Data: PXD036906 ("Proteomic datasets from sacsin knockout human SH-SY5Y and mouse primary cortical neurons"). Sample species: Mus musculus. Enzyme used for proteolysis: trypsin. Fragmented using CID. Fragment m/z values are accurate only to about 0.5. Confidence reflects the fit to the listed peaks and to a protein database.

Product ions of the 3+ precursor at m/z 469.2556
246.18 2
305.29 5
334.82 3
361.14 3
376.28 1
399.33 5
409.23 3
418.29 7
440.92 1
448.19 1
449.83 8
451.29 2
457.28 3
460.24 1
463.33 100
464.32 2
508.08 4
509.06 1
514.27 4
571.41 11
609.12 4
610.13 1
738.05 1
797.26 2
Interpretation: [TMT6plex]-IDLPETFDAR
Estimated probability: 0.99
Mods: a TMT 6/10/11-plex tag on the N-terminus | Chemical formula: C60[13C]4H101N14[15N]O20 | Mass error: -0.2 ppm | Intensity explained: 89% | Bonds covered: 3 of 9 | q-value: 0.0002 | Protein: Cathepsin B (Ctsb, P10605) | Protein positions: 78-87 | Stretches of unproven order: I1-L3, P4-E5, F7-R10
Matched peaks:
246.18 2 <none>
305.29 5 <y5 2+>
334.82 3 <none>
361.14 3 <none>
376.28 1 <none>
399.33 5 <b5 2+>
409.23 3 <y7-H2O 2+>
418.29 7 <y7 2+>
440.92 1 <none>
448.19 1 <none>
449.83 8 <b6 2+>
451.29 2 <none>
457.28 3 <none>
460.24 1 <none>
463.33 100 <precursor-H2O 3+>
464.32 2 <none>
508.08 4 <y4>
509.06 1 <y4 13C>
514.27 4 <b7-H2O 2+>
571.41 11 <b3>
609.12 4 <y5>
610.13 1 <y5 13C>
738.05 1 <none>
797.26 2 <b5>